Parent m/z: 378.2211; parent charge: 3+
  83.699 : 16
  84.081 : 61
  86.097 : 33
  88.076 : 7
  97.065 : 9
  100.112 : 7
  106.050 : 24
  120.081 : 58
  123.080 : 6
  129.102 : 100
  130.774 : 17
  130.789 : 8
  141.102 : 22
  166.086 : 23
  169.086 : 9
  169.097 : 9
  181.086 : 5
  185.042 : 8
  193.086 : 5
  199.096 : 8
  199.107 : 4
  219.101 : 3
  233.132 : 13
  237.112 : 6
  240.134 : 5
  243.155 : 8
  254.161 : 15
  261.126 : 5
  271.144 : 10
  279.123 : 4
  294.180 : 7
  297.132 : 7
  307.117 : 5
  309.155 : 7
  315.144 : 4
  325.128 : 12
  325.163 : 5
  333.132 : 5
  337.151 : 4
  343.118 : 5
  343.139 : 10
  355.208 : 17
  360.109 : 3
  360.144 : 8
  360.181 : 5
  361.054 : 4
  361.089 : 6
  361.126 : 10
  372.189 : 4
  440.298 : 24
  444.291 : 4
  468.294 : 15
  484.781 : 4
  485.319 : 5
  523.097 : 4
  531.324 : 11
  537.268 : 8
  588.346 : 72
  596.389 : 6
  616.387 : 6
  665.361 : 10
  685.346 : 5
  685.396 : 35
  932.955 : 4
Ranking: {"RPTIKNEKF": "99%"}
Calculated monoisotopic mass: 1131.6400 Da; Explained intensity: 33%; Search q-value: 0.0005; Protein's organism: Homo sapiens
Peak labels: 84.081: immonium K-NH3, 120.081: immonium F, 86.097: immonium L/I, 440.298: a4+, 166.086: y1+, 355.208: b3+, 254.161: b2+, 468.294: b4+, 665.361: y5+, 537.268: y4+, 294.180: y2+, 596.389: b5+, 372.189: int. KNE

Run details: The sample was sourced from Homo sapiens. Recorded for this sample: material: leukemic blasts; clinical group: acute myeloid leukemia; extract: MHC class I peptides. No protease was added before measurement. Which instrument? Q Exactive HF.